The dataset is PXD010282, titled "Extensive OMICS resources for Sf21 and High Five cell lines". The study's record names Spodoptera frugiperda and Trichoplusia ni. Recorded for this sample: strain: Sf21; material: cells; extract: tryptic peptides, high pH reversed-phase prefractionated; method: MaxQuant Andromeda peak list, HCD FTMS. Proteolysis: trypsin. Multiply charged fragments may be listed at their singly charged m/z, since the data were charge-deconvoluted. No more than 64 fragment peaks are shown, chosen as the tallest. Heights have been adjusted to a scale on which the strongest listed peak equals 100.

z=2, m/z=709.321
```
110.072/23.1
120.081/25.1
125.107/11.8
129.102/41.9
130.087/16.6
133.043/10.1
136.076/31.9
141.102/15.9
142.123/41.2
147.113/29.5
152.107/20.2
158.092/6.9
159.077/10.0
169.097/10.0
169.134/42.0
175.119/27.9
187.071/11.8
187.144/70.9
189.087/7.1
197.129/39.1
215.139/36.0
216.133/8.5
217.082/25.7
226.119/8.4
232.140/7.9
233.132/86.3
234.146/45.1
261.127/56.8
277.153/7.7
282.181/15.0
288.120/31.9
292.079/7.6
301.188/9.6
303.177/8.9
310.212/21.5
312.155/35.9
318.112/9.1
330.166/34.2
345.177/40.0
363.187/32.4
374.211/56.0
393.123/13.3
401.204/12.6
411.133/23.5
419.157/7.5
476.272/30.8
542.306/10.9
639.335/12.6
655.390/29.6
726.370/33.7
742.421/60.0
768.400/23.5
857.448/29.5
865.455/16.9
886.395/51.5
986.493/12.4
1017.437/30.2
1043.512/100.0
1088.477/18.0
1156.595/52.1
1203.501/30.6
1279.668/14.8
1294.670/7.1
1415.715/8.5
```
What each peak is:
129.102 → y1-H2O
130.087 → y1-NH3
133.043 → Imm-C(cam)
136.076 → Imm-Y
147.113 → y1
187.144 → a2
197.129 → b2-H2O
215.139 → b2
216.133 → y2-H2O
234.146 → y2
288.120 → internal TDA
312.155 → b3-H2O
318.112 → internal DAM
330.166 → b3
345.177 → y3-H2O
363.187 → y3
393.123 → internal C[Carbamidomethyl]SY-H2O
401.204 → b4
411.133 → internal C[Carbamidomethyl]SY
419.157 → internal TDAM
476.272 → y4
639.335 → y5
726.370 → y6
886.395 → y7
1017.437 → y8
1088.477 → y9
1203.501 → y10
Peptide: LTDAMC[Carbamidomethyl]SYIESK
Reliability: 0.99
Also possible: none in contention
Modifications: carbamidomethylation on C6 | Formula: C59H96N14O22S2 | Calculated mass: 1416.6265 Da | Matched intensity: 46% | Bond coverage: 10 of 11 | Measured neutral mass: 1416.627 Da | Residues whose order the peaks leave open: L1-T2